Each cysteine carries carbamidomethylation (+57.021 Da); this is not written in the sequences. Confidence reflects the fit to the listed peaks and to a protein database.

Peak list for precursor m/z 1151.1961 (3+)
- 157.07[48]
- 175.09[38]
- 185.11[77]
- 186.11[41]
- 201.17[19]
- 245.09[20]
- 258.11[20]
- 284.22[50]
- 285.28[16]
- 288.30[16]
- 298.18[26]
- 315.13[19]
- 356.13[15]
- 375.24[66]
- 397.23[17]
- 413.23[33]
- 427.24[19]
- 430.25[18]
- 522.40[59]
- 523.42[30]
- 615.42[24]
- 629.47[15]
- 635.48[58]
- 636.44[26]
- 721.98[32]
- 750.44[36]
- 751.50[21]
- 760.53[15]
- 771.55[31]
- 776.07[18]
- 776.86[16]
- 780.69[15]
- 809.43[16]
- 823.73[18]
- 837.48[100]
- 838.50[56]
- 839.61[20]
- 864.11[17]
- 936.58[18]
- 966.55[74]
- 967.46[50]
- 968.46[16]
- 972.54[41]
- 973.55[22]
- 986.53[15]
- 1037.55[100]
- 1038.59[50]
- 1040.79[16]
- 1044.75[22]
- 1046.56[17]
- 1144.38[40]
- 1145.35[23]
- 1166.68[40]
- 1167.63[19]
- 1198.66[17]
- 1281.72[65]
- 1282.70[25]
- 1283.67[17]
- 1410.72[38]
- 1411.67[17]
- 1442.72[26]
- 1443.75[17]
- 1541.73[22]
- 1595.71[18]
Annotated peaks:
- y(7), 837.48
- b(2), 185.11
- y(11), 1281.72
- y(7) 13C, 838.50
- b(3), 284.22
- a(2), 157.07
- b(8), 972.54
- b(12)^2, 721.98
- b(13)^2, 771.55
- b(12), 1442.72
- y(11) 13C, 1282.70
- b(13), 1541.73
- b(8) 13C, 973.55
- b(12) 13C, 1443.75
- b(15)^2, 864.11
- b(4), 397.23
- b(10), 1198.66
- b(7), 809.43
Peptide: ALVLDCHYPEDEVGQEDEAESDIFSIREVS
Est. probability: 0.90
Next best: nothing close
Explained intensity: 34%; Backbone bonds with an ion: 11 of 29; Source protein: Complement component 1 Q subcomponent-binding protein, mitochondrial (C1QBP, Q07021); Protein positions: 181-210; Organism: Homo sapiens; Measured neutral mass: 3450.566 Da; Residues whose order the peaks leave open: A1-L2, D5-H7, P9-E10, D11-E12, G14-Q15, E16-A19, E20-I23, F24-S30

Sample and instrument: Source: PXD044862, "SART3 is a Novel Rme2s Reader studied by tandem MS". Sample from Homo sapiens. The sample: strain: HEK293T; material: cells; extract: GFP-Trap immunoprecipitation. Proteolysis was carried out with trypsin. These are HCD spectra acquired on Orbitrap Fusion. Low-resolution MS/MS; allow 0.5 m/z on fragment masses.